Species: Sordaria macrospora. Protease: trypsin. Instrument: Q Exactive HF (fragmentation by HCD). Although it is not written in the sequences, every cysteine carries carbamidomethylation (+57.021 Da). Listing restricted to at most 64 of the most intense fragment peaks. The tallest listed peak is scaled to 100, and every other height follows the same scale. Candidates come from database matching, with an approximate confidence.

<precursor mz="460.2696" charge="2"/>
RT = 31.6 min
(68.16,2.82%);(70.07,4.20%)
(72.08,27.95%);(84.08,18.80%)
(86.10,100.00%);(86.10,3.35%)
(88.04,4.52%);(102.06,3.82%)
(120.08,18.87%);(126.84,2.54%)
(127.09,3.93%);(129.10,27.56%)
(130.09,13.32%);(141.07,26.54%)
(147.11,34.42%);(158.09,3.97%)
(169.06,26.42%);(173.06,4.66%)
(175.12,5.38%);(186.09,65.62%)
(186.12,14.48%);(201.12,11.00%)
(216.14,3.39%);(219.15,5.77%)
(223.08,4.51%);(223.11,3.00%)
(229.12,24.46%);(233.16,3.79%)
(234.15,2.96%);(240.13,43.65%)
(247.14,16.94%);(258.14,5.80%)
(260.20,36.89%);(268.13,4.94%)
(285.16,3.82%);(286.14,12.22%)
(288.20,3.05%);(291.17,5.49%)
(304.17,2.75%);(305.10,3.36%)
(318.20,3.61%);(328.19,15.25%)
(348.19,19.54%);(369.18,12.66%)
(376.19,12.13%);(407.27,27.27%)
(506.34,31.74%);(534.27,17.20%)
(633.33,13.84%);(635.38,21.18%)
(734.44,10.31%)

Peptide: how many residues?
Its length is 8 residues.

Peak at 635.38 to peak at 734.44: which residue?
Subtraction gives 99.06, which matches the residue mass of valine (V) (99.07).

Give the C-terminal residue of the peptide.
Lysine, K.

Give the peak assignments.
147.11: y(1); 260.20: y(2); 407.27: y(3); 506.34: y(4); 635.38: y(5); 318.20: y(5)++; 734.44: y(6); 186.09: b(2); 285.16: b(3); 129.10: y(1)-H2O; 130.09: y(1)-NH3; 169.06: b(2)-NH3; 268.13: b(3)-NH3; 158.09: a(2); 201.12: VE-CO internal; 219.15: VF-CO internal; 229.12: VE internal; 247.14: VF internal; 328.19: VEV internal; 376.19: EVF internal; 72.08: Imm-V; 84.08: Imm-K-NH3; 86.10: Imm-L/I; 102.06: Imm-E; 120.08: Imm-F

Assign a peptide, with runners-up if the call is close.
  ANVEVFLK [99%]

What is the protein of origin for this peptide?
Autophagy-related protein 33 (SMACR_03759, A0A8S8ZM38), residues 180 to 187.

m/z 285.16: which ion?
The ion b(3) gives the peak at m/z 285.16; it corresponds to the first 3 residues (ANV), charge 1+.

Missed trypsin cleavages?
None were missed.

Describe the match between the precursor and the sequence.
Compared with the calculated m/z (460.2660), the error amounts to +7.8 ppm.